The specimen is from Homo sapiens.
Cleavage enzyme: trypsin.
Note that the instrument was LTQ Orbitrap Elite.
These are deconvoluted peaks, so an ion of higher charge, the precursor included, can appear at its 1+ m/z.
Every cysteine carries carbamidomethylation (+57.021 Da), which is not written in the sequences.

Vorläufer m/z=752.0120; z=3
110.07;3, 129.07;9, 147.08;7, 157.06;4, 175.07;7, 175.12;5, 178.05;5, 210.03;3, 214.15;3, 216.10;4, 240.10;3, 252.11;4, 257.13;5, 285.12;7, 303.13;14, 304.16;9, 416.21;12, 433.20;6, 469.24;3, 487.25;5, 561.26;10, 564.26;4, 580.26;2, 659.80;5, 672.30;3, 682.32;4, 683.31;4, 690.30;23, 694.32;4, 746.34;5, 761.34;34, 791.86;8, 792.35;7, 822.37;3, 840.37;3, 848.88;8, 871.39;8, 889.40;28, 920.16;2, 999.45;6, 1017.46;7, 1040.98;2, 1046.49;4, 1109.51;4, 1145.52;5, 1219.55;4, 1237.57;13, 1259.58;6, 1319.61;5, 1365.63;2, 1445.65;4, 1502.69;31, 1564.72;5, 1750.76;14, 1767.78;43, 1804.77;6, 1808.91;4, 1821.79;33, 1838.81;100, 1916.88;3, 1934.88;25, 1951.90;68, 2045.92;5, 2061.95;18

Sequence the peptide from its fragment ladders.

The neutral mass is 2253.014 Da for the 3+ precursor at m/z 752.0120.

For the y series, read from the C-terminus and start from water plus a proton (19.018):
y1 175.12: +156.10 = R
y2 304.16: +129.04 = E
y3 433.20: +129.04 = E
y4 561.26: +128.06 = Q
y5 690.30: +129.04 = E
y6 761.34: +71.04 = A
y7 889.40: +128.06 = Q
y8 1017.46: +128.06 = Q
y9 1145.52: +128.06 = Q
y10 1259.58: +114.06 = N
y11 1445.65: +186.07 = W
y(n) 1767.78: +322.13 = an unassigned stretch
y(n) 1838.81: +71.03 = A
y(n) 1951.90: +113.09 = L/I
Subtract the last y ion from the whole peptide (MH+): 302.12 = an unassigned stretch

From the N-terminus, the b series, with one proton (1.007) as its origin:
b2 175.07: +174.06 = a gap consistent with S + S
b3 303.13: +128.06 = Q
b4 416.21: +113.08 = L/I
b5 487.25: +71.04 = A
b(n) 1109.51: +622.26 = an unassigned stretch
b(n) 1237.57: +128.06 = Q
b(n) 1365.63: +128.06 = Q
b(n) 1564.72: +199.09 = maybe A + Q; order not shown

Sequence with mass gaps: [gap 174.06]QLA[gap 322.13]WNQQQAEQEER. Each L may be isoleucine.

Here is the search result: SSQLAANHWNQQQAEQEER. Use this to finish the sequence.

174.06: SS, 174.064 by calculation
322.13: ANH, 322.139 by calculation
The whole peptide comes to 2253.016 Da, against 2253.014 measured.

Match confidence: secure
Peaks accounted for:
- 110.07: imm H
- 147.08: a2
- 157.06: b2-H2O
- 175.07: b2
- 175.12: y1
- 216.10: internal SQ
- 252.11: internal NH
- 257.13: internal QQ
- 285.12: b3-H2O
- 303.13: b3
- 304.16: y2
- 416.21: b4
- 433.20: y3
- 469.24: b5-H2O
- 487.25: b5
- 561.26: y4
- 564.26: y9-H2O++
- 672.30: y5-H2O
- 683.31: b12++
- 690.30: y5
- 746.34: prec-NH3+++
- 761.34: y6
- 791.86: y12++
- 840.37: y13-NH3++
- 848.88: y13++
- 871.39: y7-H2O
- 889.40: y7
- 999.45: y8-H2O
- 1017.46: y8
- 1109.51: b10
- 1145.52: y9
- 1219.55: b11-H2O
- 1237.57: b11
- 1259.58: y10
- 1365.63: b12
- 1445.65: y11
- 1564.72: b14
- 1750.76: y14-NH3
- 1767.78: y14
- 1838.81: y15
- 1934.88: y16-NH3
- 1951.90: y16
- 2061.95: y17-H2O